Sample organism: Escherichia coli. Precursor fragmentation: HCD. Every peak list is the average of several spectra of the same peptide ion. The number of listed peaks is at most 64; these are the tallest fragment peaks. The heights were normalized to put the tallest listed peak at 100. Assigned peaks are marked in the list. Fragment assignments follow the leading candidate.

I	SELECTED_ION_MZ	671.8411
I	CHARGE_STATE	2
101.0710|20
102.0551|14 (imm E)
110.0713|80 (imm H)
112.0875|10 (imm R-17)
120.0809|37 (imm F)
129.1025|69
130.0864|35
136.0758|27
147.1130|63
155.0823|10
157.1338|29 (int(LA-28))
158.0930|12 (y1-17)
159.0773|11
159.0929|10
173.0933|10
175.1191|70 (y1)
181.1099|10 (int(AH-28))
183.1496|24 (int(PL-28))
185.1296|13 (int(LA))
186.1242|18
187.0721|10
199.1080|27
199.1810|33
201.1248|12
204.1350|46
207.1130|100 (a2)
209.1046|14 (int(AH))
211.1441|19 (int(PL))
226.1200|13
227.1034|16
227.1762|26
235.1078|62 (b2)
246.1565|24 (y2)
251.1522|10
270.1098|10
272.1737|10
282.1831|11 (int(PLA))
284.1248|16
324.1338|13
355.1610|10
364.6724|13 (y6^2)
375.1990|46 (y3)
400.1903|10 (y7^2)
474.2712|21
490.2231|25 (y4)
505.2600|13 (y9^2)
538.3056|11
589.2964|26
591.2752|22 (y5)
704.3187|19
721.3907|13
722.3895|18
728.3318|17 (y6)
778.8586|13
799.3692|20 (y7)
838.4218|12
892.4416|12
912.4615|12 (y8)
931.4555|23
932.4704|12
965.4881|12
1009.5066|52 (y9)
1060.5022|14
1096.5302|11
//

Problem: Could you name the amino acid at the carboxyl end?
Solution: Arginine, R.

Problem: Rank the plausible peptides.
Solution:
- SFVPLAHTN[Deamidated]EAR	0.99

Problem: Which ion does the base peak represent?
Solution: Peak m/z 207.1130 -> a2: the first 2 residues (SF), charge 1+, minus CO.

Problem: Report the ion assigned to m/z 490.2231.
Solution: m/z 490.2231: y4, the last 4 residues (NEAR), charge 1+.

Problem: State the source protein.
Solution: Fatty acid oxidation complex subunit alpha (fadB, P21177), residues 276 to 287.

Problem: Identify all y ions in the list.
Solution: y1, y2, y3, y4, y5, y6, y7, y8 and y9.